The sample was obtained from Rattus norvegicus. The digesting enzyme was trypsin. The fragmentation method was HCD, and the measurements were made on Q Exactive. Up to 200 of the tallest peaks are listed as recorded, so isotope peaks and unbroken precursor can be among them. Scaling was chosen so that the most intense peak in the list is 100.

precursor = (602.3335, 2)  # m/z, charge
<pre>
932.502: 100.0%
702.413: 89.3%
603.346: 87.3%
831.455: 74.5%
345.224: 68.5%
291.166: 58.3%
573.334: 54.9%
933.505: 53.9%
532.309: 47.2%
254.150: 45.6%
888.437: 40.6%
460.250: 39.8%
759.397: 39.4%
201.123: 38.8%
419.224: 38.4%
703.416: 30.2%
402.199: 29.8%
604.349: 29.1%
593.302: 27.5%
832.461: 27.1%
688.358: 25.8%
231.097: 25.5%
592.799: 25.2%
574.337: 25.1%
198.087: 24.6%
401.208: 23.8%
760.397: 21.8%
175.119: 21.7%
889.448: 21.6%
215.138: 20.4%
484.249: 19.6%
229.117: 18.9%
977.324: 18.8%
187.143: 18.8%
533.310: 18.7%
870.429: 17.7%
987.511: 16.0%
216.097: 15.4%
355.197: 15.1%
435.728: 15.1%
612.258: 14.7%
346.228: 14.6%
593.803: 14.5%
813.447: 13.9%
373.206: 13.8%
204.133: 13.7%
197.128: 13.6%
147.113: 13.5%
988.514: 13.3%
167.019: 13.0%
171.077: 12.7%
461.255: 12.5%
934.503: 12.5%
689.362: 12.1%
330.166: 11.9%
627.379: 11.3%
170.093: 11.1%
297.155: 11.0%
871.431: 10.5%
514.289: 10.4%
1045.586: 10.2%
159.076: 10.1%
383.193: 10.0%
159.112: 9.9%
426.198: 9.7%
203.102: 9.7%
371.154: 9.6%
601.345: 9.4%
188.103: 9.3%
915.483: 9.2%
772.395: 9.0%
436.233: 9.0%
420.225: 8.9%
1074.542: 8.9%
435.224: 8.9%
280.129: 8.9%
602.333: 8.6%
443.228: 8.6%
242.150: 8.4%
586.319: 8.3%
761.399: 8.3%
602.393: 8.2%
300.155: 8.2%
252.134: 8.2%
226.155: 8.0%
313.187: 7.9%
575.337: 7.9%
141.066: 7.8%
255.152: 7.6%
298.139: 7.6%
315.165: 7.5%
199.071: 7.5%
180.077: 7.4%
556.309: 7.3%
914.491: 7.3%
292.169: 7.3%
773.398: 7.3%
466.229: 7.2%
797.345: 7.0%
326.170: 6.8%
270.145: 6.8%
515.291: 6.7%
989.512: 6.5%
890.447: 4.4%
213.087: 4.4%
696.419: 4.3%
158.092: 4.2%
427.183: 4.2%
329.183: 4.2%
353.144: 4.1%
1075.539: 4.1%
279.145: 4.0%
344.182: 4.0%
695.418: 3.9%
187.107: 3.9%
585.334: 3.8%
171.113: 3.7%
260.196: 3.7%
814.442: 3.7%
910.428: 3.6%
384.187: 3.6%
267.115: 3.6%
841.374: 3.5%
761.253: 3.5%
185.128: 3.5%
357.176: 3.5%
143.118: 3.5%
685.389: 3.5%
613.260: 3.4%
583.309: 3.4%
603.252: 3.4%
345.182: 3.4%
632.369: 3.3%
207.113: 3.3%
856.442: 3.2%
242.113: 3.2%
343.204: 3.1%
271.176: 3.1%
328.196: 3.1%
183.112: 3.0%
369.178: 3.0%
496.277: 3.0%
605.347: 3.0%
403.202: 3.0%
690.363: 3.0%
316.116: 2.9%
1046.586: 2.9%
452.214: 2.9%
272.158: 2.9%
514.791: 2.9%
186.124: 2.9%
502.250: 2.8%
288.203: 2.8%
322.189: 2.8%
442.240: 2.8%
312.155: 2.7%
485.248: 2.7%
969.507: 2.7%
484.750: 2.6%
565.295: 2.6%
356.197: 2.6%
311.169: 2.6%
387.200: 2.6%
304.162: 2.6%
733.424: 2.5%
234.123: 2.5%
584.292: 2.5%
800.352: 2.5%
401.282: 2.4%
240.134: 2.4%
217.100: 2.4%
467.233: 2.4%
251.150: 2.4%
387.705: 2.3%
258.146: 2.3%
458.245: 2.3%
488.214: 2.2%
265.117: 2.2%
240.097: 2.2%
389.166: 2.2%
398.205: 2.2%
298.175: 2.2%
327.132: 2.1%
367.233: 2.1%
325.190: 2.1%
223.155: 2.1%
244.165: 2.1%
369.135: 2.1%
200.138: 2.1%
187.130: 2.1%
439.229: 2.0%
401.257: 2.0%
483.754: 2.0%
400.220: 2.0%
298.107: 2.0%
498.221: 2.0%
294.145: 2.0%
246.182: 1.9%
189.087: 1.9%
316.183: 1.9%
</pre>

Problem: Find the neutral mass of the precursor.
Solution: It is 1202.652 Da, since (m/z − 1.00728) × 2 gives that value.

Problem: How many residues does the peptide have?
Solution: 12 residues.

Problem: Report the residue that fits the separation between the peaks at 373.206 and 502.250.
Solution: The gap amounts to 129.044; the matching residue is glutamate (E) at residue mass 129.043.

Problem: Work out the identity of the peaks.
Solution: y9 (932.502) | y7 (702.413) | y8 (831.455) | y3 (291.166) | y9 iso1 (933.505) | y5 (532.309) | b3-H2O (254.150) | EV-CO internal (201.123) | y4 (419.224) | y7 iso1 (703.416) | y4-NH3 (402.199) | y8 iso1 (832.461) | TE internal (231.097) | QS-H2O internal (198.087) | TI internal (215.138) | EV internal (229.117) | TI-CO internal (187.143) | y5 iso1 (533.310) | QS internal (216.097) | b4-H2O (355.197) | y8-H2O (813.447) | b4 (373.206) | y2 (204.133) | TI-H2O internal (197.128) | y1 (147.113) | y9 iso2 (934.503) | TEV internal (330.166) | y10 (1045.586) | b2 (159.076) | TE-CO internal (203.102) | QS-CO internal (188.103) | y9-NH3 (915.483) | y4 iso1 (420.225) | p(2+) (602.333) | LQ internal (242.150) | y6-NH3 (586.319) | EVA internal (300.155) | ALQ internal (313.187) | b2-H2O (141.066) | b3-H2O iso1 (255.152) | y9-H2O (914.491) | y3 iso1 (292.169) | ITE-H2O internal (326.170) | TE-H2O internal (213.087) | LQS internal (329.183) | ITE internal (344.182) | y2-NH3 (187.107) | y6-H2O (585.334) | VA internal (171.113) | AL internal (185.128) | VA-CO internal (143.118) | y7-NH3 (685.389) | b6-H2O (583.309) | y4-NH3 iso1 (403.202) | y10 iso1 (1046.586) | b3 (272.158) | y2-H2O (186.124) | b5 (502.250) | TEV-H2O internal (312.155) | b4-H2O iso1 (356.197) | LQS-H2O internal (311.169) | QS internal iso1 (217.100) | y9-NH3(2+) (458.245) | TIT-H2O internal (298.175) | a3 (244.165) | ALQS internal (400.220) | TIT internal (316.183)

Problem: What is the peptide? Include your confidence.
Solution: GTITEVALQSGK
Assignment confidence: confident

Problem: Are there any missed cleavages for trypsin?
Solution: No site was missed.